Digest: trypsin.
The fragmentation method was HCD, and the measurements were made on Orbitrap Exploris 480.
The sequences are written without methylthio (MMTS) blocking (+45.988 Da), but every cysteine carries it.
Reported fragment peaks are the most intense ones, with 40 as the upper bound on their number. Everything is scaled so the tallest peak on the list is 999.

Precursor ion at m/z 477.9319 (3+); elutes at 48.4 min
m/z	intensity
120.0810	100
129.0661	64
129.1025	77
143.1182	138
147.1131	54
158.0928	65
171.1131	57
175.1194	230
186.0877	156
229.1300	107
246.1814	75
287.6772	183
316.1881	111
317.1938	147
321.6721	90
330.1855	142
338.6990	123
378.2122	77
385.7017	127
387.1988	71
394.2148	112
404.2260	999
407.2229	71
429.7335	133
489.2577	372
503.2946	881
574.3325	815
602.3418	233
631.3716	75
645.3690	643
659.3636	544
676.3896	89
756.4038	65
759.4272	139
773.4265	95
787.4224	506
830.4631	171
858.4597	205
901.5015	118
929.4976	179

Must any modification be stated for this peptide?
No modification to report.

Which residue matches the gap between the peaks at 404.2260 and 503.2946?
A residue mass of 99.0684, that of valine (V), matches the observed gap of 99.0686.

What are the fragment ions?
175.12 is y1 +R; 317.19 is y3 +AA; 404.23 is y4 +S; 503.29 is y5 +V; 574.33 is y6 +A; 645.37 is y7 +A; 773.43 is y8 +Q; 489.26 is b4; 602.34 is b5 +L; 659.36 is b6 +G; 330.19 is b6++; 787.42 is b7 +Q; 394.21 is b7++; 858.46 is b8 +A; 429.73 is b8++; 929.50 is b9 +A; 158.09 is y1-NH3; 229.13 is y2-NH3; 387.20 is y4-NH3; 756.40 is y8-NH3; 378.21 is y8-H2O++; 321.67 is b6-NH3++; 385.70 is b7-NH3++; 631.37 is a6; 759.43 is a7; 830.46 is a8; 901.50 is a9; 143.12 is internal-LG-CO; 171.11 is internal-LG; 186.09 is internal-AN; 120.08 is imm. F

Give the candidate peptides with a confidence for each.
#1 FRANLGQAAVSAAR, probability 99%

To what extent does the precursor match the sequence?
Calculation gives m/z 477.9320, hence an error of -0.3 ppm.

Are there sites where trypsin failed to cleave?
1, on the C-terminal side of R2.